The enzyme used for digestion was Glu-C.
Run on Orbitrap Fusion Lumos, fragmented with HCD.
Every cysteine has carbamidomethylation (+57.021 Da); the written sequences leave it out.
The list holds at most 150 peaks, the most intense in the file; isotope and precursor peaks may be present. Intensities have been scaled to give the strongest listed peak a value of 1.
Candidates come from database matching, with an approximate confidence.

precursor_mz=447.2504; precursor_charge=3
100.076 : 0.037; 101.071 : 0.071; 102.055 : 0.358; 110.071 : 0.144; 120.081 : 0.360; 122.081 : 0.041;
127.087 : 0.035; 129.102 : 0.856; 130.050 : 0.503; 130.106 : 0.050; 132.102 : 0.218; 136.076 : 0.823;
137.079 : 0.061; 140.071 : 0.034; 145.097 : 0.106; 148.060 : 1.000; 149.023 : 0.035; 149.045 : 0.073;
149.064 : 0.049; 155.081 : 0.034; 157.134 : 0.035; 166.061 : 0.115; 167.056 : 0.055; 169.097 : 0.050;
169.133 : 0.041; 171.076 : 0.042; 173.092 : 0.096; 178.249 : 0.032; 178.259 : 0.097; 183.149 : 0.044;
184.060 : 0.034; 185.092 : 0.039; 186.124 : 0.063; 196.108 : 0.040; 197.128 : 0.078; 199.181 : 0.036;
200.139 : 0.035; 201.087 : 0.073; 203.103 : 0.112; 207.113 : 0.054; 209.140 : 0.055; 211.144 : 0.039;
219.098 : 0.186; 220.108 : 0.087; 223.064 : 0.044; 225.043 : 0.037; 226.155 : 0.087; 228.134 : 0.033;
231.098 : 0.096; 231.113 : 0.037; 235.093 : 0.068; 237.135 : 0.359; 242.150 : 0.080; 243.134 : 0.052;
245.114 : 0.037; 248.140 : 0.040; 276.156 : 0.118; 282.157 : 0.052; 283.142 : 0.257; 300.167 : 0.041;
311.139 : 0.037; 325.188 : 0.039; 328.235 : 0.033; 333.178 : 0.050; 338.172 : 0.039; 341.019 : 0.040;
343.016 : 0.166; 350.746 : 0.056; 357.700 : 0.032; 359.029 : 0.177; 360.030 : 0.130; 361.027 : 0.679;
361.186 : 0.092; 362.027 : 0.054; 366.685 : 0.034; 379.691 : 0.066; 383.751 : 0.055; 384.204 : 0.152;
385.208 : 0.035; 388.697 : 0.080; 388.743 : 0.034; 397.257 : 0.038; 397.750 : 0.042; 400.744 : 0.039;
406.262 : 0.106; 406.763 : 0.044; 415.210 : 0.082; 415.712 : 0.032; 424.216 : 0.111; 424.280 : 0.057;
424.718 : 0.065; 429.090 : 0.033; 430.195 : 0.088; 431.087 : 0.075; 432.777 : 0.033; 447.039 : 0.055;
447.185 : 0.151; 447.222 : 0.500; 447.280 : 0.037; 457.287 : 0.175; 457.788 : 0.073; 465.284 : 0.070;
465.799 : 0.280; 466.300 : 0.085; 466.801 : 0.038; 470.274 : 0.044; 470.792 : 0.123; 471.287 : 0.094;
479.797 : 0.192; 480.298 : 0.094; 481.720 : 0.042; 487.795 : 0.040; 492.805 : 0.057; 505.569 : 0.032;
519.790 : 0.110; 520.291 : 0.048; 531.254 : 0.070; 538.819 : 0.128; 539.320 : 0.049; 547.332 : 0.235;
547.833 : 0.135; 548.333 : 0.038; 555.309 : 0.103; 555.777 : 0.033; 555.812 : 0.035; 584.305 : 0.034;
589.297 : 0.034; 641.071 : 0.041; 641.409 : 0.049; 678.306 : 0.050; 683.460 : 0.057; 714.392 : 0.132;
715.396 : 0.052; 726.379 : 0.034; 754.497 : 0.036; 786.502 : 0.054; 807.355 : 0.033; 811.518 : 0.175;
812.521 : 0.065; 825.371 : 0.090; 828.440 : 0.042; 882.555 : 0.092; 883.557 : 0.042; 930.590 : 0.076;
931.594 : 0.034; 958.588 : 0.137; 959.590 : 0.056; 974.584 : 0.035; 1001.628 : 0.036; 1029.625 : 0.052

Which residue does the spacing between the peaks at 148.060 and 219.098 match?
Gap 71.038: alanine (A), residue mass 71.037.

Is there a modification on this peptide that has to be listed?
Negative.

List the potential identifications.
1. ATKRLLQFYAE: near certain

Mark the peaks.
- immonium Q, 101.071
- immonium E, 102.055
- immonium F, 120.081
- y1-H2O, 130.050
- immonium Y, 136.076
- immonium Y M+1, 137.079
- a2, 145.097
- y1, 148.060
- y1 M+1, 149.064
- b2-H2O, 155.081
- b2, 173.092
- y2-H2O, 201.087
- y2, 219.098
- b7-H2O++, 397.257
- b7-NH3++, 397.750
- b7++, 406.262
- b7++ M+1, 406.763
- b4, 457.287
- b8-H2O++, 470.792
- b8-NH3++, 471.287
- b8++, 479.797
- b8++ M+1, 480.298
- b6, 683.460
- b7, 811.518
- b7 M+1, 812.521
- a8, 930.590
- a8 M+1, 931.594
- b8, 958.588
- b8 M+1, 959.590

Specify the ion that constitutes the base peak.
Assignment for m/z 148.060: y1, i.e. the last residue (E), charge 1+.

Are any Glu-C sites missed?
Missed sites: 0.